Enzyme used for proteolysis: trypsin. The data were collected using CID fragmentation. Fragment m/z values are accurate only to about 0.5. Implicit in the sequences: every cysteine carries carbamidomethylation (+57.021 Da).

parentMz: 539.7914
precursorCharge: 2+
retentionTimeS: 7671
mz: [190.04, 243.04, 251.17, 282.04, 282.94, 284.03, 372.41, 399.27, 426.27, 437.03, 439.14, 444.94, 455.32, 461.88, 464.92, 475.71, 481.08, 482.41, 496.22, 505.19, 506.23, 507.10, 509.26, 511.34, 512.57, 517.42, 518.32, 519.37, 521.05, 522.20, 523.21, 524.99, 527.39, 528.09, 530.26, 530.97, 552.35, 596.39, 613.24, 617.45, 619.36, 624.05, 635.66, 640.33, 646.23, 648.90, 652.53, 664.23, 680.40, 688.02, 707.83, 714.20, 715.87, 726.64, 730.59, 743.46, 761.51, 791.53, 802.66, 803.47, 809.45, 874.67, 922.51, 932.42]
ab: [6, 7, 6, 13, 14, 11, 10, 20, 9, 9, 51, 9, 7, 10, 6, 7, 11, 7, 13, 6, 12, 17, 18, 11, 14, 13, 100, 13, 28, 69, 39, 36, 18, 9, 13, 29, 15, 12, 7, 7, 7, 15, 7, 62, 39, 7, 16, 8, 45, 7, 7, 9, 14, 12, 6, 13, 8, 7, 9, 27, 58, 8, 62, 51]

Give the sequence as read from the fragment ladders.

Precursor m/z 539.7914, charge 2+, neutral mass 1077.568 Da.

y series, C-terminal residue first, counted from water plus a proton (19.018):
y ion 439.14: +420.12 = an unassigned stretch
y ion 552.35: +113.21 = L/I
y ion 680.40: +128.05 = K/Q
y ion 809.45: +129.05 = E
y ion 922.51: +113.06 = L/I
What is left from the last y ion to MH+: 156.07 = possibly R, or G + V

b series, N-terminal end first, starting from the mass of a proton (1.007):
b ion 399.27: +398.26 = an unassigned stretch
b ion 527.39: +128.12 = K/Q
b ion 640.33: +112.94 = L/I
b ion 803.47: +163.14 = Y
b ion 932.42: +128.95 = E
The last b ion falls 128.14 short of MH+ minus water, which corresponds to K/Q

These singly charged ions give only part of the sequence: {156.07}LE(K/Q)LYE(K/Q). Mass does not tell L from I, so L stands for either.

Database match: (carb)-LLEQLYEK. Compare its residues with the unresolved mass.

- (carb)-L: calculated 156.090, observed 156.07
The whole peptide comes to 1077.571 Da, against 1077.568 measured.

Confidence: 0.90
Explained peaks: 399.27 = b3 | 439.14 = y3 | 461.88 = y7²⁺ | 509.26 = b4-H2O | 527.39 = b4 | 530.97 = precursor-H2O²⁺ | 552.35 = y4 | 640.33 = b5 | 680.40 = y5 | 791.53 = y6-H2O | 803.47 = b6 | 809.45 = y6 | 922.51 = y7 | 932.42 = b7